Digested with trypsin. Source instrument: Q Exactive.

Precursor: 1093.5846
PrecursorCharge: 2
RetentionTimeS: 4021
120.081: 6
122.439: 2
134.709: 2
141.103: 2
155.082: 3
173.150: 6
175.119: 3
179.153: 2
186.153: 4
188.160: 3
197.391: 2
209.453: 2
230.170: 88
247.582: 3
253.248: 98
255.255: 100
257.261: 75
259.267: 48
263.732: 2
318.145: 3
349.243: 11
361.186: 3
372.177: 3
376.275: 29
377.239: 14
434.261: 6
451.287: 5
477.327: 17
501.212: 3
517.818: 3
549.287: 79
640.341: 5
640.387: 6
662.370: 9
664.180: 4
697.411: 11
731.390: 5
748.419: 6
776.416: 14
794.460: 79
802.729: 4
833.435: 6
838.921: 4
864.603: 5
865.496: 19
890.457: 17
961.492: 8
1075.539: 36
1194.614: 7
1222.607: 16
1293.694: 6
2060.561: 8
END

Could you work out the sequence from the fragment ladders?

From precursor m/z 1093.5846 and charge 2+, the neutral mass comes to 2185.155 Da.

y ladder as read from the C-terminus, with water plus a proton (19.018) as the base:
y1 376.275: +357.257 = K(+229.16)
y2 477.327: +101.052 = T
y3 640.387: +163.060 = Y
y4 697.411: +57.024 = G
y5 794.460: +97.049 = P
y6 865.496: +71.036 = A
From the last y ion to the intact peptide (MH+): 1320.67 = residues left unassigned

b series read N-terminus first; origin at a proton (1.007):
b1 377.239: +376.232 = F with the terminal +229.16
b2 434.261: +57.022 = G
b3 549.287: +115.026 = D
b4 662.370: +113.083 = L/I
b5 776.416: +114.046 = N
b6 833.435: +57.019 = G
b7 890.457: +57.022 = G
b8 961.492: +71.035 = A
b9 1075.539: +114.047 = N
b10 1222.607: +147.068 = F

b 1222.607 plus y 865.496 differs from the neutral mass plus two protons by 99.07 = V

Matched to [+229.1629]-FGDLNGGANFVAPGYTK[+229.1629], 2185.157 Da calc. The ladders do not distinguish L from I.

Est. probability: 99%
Assigned peaks:
376.28	y1
477.33	y2
640.39	y3
697.41	y4
794.46	y5
865.50	y6
377.24	b1
434.26	b2
549.29	b3
662.37	b4
776.42	b5
833.44	b6
890.46	b7
961.49	b8
1075.54	b9
1222.61	b10
349.24	a1
748.42	a5
1194.61	a10
155.08	PG internal
318.15	PGY internal
361.19	NFV internal
120.08	imm. F
230.17	cleaved tag